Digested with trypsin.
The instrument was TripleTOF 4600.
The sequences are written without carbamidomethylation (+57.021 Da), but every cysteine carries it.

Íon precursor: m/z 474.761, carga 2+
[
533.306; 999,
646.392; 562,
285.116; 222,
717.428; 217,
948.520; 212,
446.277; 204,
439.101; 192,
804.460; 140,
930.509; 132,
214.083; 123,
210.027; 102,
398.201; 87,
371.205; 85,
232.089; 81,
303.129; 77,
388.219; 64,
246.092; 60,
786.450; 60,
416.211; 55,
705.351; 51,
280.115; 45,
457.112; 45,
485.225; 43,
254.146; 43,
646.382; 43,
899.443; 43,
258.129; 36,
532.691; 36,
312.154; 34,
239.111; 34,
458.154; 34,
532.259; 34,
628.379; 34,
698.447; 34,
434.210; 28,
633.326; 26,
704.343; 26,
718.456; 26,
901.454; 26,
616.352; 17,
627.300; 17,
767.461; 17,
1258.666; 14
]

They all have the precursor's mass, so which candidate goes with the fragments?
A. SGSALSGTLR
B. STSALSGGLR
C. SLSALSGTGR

Chosen: A (SGSALSGTLR).

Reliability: 99%
Assigned peaks:
mz,ion
533.306,y5
646.392,y6
285.116,b4-H2O
717.428,y7
948.520,parent
446.277,y4
804.460,y8
214.083,b3-H2O
398.201,b5-H2O
232.089,b3
303.129,b4
388.219,a5
786.450,y8-H2O
416.211,b5
628.379,y6-H2O